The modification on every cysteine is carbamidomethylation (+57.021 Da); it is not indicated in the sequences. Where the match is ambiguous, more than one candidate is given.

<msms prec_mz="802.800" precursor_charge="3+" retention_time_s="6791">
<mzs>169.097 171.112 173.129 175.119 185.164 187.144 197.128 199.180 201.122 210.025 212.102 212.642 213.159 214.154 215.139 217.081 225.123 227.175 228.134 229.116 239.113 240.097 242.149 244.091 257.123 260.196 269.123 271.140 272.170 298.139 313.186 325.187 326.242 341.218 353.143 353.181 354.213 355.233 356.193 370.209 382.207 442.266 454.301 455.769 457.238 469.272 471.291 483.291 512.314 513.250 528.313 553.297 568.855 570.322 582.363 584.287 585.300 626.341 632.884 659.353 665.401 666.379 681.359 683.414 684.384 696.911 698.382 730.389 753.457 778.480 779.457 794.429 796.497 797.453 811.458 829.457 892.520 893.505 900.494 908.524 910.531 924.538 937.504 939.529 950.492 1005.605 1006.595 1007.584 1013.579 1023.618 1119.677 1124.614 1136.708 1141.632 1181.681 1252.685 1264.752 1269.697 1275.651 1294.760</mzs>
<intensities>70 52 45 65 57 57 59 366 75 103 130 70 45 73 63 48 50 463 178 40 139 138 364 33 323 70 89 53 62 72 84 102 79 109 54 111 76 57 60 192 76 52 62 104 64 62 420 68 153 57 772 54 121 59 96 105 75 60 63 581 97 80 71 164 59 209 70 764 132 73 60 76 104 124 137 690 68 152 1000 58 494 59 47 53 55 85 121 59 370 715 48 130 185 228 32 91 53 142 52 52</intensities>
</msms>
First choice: ILVQQTLNILQQLAVAMGPNIK at M+1 90%
PTMs: none | Elemental formula: C108H189N29O30S | Monoisotopic mass: 2404.3876 Da | Measured neutral mass: 2405.378 Da (M+1 peak) | Order not fixed by the main ion series: P19-N20, I21-K22
Assigned peaks:
ion	m/z
internal AV	171.112
internal LV-CO	185.164
internal TL-CO	187.144
internal TL-H2O	197.128
a2	199.180
internal PN	212.102
internal LV	213.159
internal LQ-CO	214.154
internal TL	215.139
b2	227.175
internal VQ	228.134
internal LQ	242.149
internal QQ	257.123
y2	260.196
internal GPN	269.123
internal QLA	313.186
internal PNI	325.187
b3	326.242
internal LVQ	341.218
internal ILQ	355.233
internal VQQ	356.193
internal LQQ	370.209
internal GPNI	382.207
internal TLNI	442.266
b4	454.301
internal VQQT	457.238
y4	471.291
internal ILQQ	483.291
y5	528.313
b5	582.363
y6	659.353
b6-H2O	665.401
b6-NH3	666.379
b6	683.414
y7	730.389
b7-H2O	778.480
b7-NH3	779.457
b7	796.497
y8	829.457
b8-H2O	892.520
b8-NH3	893.505
y9	900.494
b8	910.531
b9-H2O	1005.605
b9-NH3	1006.595
y10	1013.579
b9	1023.618
b10-NH3	1119.677
y11-NH3	1124.614
b10	1136.708
y11	1141.632
b11	1264.752
y12	1269.697

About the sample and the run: The sample was prepared from Homo sapiens. Conditions of this sample: material: lung tissue; clinical group: adjacent non-malignant lung tissue; method: nanoLC-MS/MS, Q Exactive Plus, data-dependent, label-free. Proteins were digested with trypsin. Acquired with HCD fragmentation.